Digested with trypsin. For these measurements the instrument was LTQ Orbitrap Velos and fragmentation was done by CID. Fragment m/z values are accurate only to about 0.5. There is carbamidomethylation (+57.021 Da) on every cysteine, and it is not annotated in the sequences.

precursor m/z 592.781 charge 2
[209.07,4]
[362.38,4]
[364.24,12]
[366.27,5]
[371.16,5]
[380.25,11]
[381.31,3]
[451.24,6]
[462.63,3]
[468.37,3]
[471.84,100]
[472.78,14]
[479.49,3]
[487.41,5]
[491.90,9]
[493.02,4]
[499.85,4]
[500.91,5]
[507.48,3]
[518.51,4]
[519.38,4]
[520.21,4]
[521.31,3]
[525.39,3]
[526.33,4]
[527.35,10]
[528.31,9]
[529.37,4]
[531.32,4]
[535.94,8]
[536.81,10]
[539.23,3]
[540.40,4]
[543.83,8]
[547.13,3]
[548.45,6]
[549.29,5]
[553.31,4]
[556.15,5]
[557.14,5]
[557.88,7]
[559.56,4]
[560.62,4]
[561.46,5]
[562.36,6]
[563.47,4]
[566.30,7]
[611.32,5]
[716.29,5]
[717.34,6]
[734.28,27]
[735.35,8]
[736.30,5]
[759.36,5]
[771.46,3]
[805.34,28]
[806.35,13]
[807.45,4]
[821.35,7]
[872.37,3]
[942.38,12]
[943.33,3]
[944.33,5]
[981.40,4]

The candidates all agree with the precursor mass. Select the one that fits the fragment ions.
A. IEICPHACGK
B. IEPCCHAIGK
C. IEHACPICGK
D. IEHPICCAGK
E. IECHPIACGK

Choose C, IEHACPICGK.

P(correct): 99%
Fragment ions:
y8++: 471.84
y7+: 805.34
y6+: 734.28
y7+ iso1: 806.35
y8+: 942.38
y3+: 364.24
b3+: 380.25
y9-H2O++: 527.35
y6+ iso1: 735.35
b7+: 821.35
b4+: 451.24
y6-NH3+: 717.34
b5+: 611.32
y6-H2O+: 716.29
b8+: 981.40
y8+ iso1: 943.33
b3+ iso1: 381.31